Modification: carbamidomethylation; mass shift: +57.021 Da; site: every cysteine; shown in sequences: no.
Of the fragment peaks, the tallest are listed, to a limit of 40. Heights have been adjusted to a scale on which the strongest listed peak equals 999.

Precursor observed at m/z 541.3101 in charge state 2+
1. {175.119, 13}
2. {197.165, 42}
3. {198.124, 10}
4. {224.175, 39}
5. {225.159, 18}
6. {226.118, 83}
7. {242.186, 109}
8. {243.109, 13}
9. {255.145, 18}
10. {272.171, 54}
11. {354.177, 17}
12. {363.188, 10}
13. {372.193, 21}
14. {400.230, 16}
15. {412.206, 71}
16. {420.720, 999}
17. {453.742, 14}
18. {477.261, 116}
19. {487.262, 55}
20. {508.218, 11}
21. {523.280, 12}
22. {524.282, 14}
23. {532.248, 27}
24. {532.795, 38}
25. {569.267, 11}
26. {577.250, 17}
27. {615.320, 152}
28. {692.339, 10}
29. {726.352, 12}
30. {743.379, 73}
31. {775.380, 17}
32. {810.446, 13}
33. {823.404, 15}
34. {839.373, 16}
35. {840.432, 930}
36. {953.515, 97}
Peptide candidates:
- KLPQQSQPR, 99%
Mods: none
Chemical formula: C46H80N16O14
Monoisotopic mass: 1080.6040 Da
Precursor error: +1.5 ppm
Explained intensity: 94%
Cleavages seen: 8 of 8
Source protein: Transmembrane protein (TGME49_311230, A0A125YPQ0)
Protein's organism: Toxoplasma gondii
Residues whose order the peaks leave open: none
Matched peaks:
y1: 175.119
PQ-CO internal: 198.124
b2-H2O: 224.175
b2-NH3: 225.159
PQ internal: 226.118
b2: 242.186
y2-NH3: 255.145
y2: 272.171
PQQ internal: 354.177
y6-H2O 2+: 363.188
y6 2+: 372.193
y3: 400.230
y7-NH3 2+: 412.206
y7 2+: 420.720
y8 2+: 477.261
y4: 487.262
parent-NH3 2+: 532.795
PQQSQ internal: 569.267
y5: 615.320
y6-NH3: 726.352
y6: 743.379
b7: 810.446
y7-NH3: 823.404
y7: 840.432
y8: 953.515

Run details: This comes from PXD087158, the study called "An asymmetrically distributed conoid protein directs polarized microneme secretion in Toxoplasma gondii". The origin of the sample is Toxoplasma gondii ME49. Protein cleavage by trypsin.